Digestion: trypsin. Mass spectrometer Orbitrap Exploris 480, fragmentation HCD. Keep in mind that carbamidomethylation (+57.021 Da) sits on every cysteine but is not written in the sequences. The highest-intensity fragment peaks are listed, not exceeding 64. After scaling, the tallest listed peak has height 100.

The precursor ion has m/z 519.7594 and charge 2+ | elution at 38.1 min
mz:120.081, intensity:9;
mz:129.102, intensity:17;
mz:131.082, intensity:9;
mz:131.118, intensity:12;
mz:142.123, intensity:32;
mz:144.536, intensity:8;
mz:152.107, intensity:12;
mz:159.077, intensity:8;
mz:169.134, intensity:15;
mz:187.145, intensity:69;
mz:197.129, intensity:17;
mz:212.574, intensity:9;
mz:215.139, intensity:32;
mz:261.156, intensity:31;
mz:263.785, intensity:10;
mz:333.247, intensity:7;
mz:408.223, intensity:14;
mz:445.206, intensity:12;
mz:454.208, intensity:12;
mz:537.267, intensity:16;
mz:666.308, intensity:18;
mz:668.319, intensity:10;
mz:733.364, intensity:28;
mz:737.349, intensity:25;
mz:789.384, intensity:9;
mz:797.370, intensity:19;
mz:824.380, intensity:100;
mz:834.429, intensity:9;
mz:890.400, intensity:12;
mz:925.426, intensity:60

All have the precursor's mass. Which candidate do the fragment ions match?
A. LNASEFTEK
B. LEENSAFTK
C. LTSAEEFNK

Best fit: C
Count the b and y ions that match: 1 for A, 1 for B and 8 for C.

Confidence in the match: secure, 99%
Explained peaks: {"y7": 824.38, "a2": 187.15, "y8": 925.43, "b2": 215.14, "y2": 261.16, "y6": 737.35, "y5": 666.31, "b2-H2O": 197.13, "y1-H2O": 129.10, "y4": 537.27, "y3": 408.22, "y8-H2O++": 454.21, "imm(F)": 120.08, "int(SA-CO)": 131.08, "int(SA)": 159.08}